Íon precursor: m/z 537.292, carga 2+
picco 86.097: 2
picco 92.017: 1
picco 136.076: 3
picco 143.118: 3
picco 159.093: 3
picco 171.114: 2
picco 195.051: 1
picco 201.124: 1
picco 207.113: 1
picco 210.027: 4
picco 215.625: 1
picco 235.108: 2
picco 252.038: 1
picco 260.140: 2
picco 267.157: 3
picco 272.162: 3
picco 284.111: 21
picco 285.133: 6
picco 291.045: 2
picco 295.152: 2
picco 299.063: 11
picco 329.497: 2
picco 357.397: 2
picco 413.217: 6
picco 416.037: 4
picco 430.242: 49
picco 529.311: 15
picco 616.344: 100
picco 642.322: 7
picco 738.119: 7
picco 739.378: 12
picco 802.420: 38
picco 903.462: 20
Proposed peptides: {"GLTWSVPTGR": "99%"}
Bond coverage: 5 of 9 | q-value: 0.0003 | Precursor neutral mass: 1072.569 Da
Annotated peaks:
picco 86.097: 2 <immonium L/I>
picco 92.017: 1 <unknown>
picco 136.076: 3 <unknown>
picco 143.118: 3 <a2>
picco 159.093: 3 <immonium W>
picco 171.114: 2 <b2>
picco 195.051: 1 <unknown>
picco 201.124: 1 <unknown>
picco 207.113: 1 <unknown>
picco 210.027: 4 <unknown>
picco 215.625: 1 <unknown>
picco 235.108: 2 <unknown>
picco 252.038: 1 <unknown>
picco 260.140: 2 <unknown>
picco 267.157: 3 <unknown>
picco 272.162: 3 <b3>
picco 284.111: 21 <unknown>
picco 285.133: 6 <unknown>
picco 291.045: 2 <unknown>
picco 295.152: 2 <unknown>
picco 299.063: 11 <unknown>
picco 329.497: 2 <unknown>
picco 357.397: 2 <unknown>
picco 413.217: 6 <y4-NH3>
picco 416.037: 4 <unknown>
picco 430.242: 49 <y4>
picco 529.311: 15 <y5>
picco 616.344: 100 <y6>
picco 642.322: 7 <unknown>
picco 738.119: 7 <unknown>
picco 739.378: 12 <unknown>
picco 802.420: 38 <y7>
picco 903.462: 20 <y8>

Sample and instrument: Protease used: trypsin. Measured on Q Exactive.